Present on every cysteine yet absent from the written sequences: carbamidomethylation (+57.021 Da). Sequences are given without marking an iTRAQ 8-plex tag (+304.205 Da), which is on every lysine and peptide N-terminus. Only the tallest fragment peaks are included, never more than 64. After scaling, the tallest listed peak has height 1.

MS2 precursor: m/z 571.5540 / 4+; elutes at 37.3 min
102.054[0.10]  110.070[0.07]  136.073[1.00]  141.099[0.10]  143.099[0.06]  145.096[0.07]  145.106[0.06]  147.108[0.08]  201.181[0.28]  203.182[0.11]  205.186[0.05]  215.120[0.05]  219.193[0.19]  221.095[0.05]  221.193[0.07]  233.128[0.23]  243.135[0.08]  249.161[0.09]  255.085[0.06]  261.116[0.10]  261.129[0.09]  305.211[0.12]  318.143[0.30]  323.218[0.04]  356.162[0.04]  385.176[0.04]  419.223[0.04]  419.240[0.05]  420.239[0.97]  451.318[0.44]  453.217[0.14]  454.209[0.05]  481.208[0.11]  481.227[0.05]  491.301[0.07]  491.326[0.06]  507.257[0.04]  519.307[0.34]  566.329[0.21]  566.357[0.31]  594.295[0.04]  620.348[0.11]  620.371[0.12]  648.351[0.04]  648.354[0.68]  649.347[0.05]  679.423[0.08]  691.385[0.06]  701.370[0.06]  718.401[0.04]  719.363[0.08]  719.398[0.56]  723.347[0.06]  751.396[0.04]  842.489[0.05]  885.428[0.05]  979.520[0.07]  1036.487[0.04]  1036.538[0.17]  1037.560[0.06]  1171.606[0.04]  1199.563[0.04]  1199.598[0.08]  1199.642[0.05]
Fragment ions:
451.318 y1
679.423 y3
842.489 y4
420.239 b1
519.307 b2
648.351 b3
719.398 b4
979.520 b6
1036.538 b7
1199.598 b8
701.370 b4-H2O
620.348 a3
243.135 int. IE
318.143 int. PYG
481.208 int. PYGY
594.295 int. PYGYI
102.054 Imm-E
136.073 Imm-Y
305.211 whole tag
ID: DVEAPYGYIEYLDK 0.99
Intensity explained: 52%; Bond coverage: 10 of 13; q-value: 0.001; Neutral mass: 2282.187 Da; Specificity: one end was not made by the enzyme; Order taken from the database: P5-Y6, I9-E10, L12-D13

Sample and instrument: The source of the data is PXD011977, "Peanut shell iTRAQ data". The sample was prepared from Arachis hypogaea. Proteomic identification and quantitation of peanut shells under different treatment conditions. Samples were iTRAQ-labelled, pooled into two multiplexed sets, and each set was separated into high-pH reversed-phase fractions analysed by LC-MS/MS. Experimental condition: run type: fraction series; material: shell; extract: high-pH reversed-phase peptide fraction; itraq channels: mixed treatment conditions. Protein cleavage by trypsin. MS used: TripleTOF 5600.